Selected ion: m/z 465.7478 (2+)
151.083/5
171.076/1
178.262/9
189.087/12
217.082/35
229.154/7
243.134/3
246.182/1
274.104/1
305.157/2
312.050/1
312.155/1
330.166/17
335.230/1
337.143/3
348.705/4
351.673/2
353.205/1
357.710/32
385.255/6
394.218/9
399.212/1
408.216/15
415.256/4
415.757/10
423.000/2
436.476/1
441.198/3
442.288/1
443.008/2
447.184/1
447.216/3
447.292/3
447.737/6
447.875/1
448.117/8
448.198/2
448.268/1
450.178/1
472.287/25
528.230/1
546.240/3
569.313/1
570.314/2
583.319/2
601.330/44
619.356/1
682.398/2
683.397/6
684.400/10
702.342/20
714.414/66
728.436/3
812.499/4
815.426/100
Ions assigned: 229.154 = y2 +LP; 385.255 = y3 +R; 472.287 = y4 +S; 601.330 = y5 +E; 714.414 = y6 +I; 357.710 = y6++; 217.082 = b2 +SE; 330.166 = b3 +I; 546.240 = b5 +ES; 702.342 = b6 +R; 351.673 = b6++; 815.426 = b7 +L; 408.216 = b7++; 583.319 = y5-H2O; 348.705 = y6-H2O++; 312.155 = b3-H2O; 441.198 = b4-H2O; 528.230 = b5-H2O; 399.212 = b7-H2O++; 189.087 = a2; 243.134 = int(EI)
Leading candidate: SEIESRLP (prob. 0.99)
Mods: none; Chemical formula: C39H67N11O15; Monoisotopic mass: 929.4818 Da; Precursor error: -0.8 ppm; Intensity explained: 78%; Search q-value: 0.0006; Protein: Transcription factor RFX3 (RFX3, P48380); Protein positions: 404-411; Taxon: Homo sapiens; Measured neutral mass: 929.481 Da; Residues the ladder does not order: S1-E2

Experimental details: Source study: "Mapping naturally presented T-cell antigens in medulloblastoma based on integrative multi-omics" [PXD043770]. Source species: Homo sapiens. Sample details: material: brain tumor tissue; clinical group: medulloblastoma; extract: HLA class I immunoprecipitation (W6/32). There was no protease digestion in this experiment. Acquired on Orbitrap Fusion Lumos with CID.